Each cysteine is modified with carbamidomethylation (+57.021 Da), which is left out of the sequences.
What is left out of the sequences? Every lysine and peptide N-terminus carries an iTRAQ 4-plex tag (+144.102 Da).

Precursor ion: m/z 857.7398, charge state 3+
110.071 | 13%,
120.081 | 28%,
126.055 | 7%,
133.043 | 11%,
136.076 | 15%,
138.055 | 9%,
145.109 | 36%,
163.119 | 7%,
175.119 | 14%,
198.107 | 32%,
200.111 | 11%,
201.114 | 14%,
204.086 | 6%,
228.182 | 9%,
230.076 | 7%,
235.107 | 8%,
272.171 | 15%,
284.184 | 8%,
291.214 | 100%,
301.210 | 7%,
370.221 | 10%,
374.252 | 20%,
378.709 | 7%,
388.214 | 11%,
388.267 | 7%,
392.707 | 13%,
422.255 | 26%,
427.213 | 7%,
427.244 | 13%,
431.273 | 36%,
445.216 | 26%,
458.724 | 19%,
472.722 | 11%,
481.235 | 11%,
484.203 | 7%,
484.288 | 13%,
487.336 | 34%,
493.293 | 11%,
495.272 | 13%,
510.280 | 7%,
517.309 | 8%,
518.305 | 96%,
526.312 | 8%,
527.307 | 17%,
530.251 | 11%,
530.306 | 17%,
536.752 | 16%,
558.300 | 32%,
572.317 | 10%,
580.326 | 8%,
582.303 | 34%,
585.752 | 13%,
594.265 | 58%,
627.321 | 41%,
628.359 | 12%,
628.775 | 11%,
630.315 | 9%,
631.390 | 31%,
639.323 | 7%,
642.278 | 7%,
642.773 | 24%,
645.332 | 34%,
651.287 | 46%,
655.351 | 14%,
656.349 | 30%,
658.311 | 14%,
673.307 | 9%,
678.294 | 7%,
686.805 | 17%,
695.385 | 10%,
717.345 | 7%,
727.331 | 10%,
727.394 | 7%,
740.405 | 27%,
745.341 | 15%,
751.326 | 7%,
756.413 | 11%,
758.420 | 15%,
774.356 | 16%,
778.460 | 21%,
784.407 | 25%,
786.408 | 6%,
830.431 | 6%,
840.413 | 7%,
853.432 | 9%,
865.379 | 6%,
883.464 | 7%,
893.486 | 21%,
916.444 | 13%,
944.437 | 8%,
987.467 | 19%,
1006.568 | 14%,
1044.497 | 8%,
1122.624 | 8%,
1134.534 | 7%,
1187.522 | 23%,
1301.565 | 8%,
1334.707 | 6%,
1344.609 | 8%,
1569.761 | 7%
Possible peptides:
* RPEEQCQDNAELDFISGM(ox)K: very high
Modified residues: oxidation on M18; Calculated monoisotopic mass: 2570.1985 Da; Mass error: -0.4 ppm; Matched intensity: 52%; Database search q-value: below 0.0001; From protein: A-kinase anchor protein 4 (Akap4, Q60662); Location: 671-689; Taxon: Mus musculus; Order not shown by the fragments: P2-E3, L12-D13, G17-M18
Fragment annotation: Imm-F at 120.081, Imm-C(cam) at 133.043, tag ion at 145.109, y1 at 291.214, b1 at 301.210, y2-CH4SO at 374.252, b5++ at 392.707, y3-CH4SO at 431.273, b6++ at 472.722, int(PEEQ) at 484.203, y3 at 495.272, b3-NH3 at 510.280, y4-CH4SO at 518.305, b3 at 527.307, b7++ at 536.752, y4 at 582.303, b8-NH3++ at 585.752, b8++ at 594.265, y5-CH4SO at 631.390, b4-NH3 at 639.323, b9-H2O++ at 642.278, b9-NH3++ at 642.773, b9++ at 651.287, b4 at 656.349, b10-NH3++ at 678.294, b10++ at 686.805, y5 at 695.385, b11++ at 751.326, a5 at 756.413, y6-CH4SO at 778.460, b5 at 784.407, b13++ at 865.379, y7-CH4SO at 893.486, a6 at 916.444, b6 at 944.437, y8-CH4SO at 1006.568, b8 at 1187.522, b9 at 1301.565

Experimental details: Taxon: Mus musculus. The sample: material: sperm; itraq mix: Cmtm4 knockout and wild type. The proteins underwent trypsin digestion. For these measurements the instrument was Q Exactive.